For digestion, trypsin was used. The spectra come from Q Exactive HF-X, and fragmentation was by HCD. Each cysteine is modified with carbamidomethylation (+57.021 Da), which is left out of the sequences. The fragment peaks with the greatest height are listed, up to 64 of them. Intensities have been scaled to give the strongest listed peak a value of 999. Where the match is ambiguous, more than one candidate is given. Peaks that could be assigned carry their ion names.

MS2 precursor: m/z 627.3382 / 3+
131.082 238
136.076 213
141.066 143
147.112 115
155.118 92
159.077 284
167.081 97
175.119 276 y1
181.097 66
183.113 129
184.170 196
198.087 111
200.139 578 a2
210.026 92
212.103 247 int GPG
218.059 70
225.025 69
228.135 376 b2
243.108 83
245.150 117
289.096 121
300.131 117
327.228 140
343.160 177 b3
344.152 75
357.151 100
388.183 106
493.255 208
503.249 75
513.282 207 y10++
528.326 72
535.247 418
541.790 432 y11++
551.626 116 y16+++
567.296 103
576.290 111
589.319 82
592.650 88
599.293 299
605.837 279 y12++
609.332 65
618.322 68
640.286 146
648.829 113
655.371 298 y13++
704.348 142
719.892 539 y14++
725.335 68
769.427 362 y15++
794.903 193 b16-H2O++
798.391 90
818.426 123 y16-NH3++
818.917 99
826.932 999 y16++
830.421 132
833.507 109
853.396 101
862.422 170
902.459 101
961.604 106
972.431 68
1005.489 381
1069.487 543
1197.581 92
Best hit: NLDVEVKGPGPGRESAVR
Estimated confidence: strong
Mods: none | Calculated mass: 1878.9912 Da | Precursor mass error: +0.8 ppm | Intensity explained: 43% | Neutral mass: 1878.993 Da
Likely co-fragmented peptide: ASAGGNQVKPGFQM[Oxidation]GGGFR (3+, m/z 627.97): b2 159.077, y5 493.255, y6 640.286, y9 972.431, y10 1069.487, y11 1197.581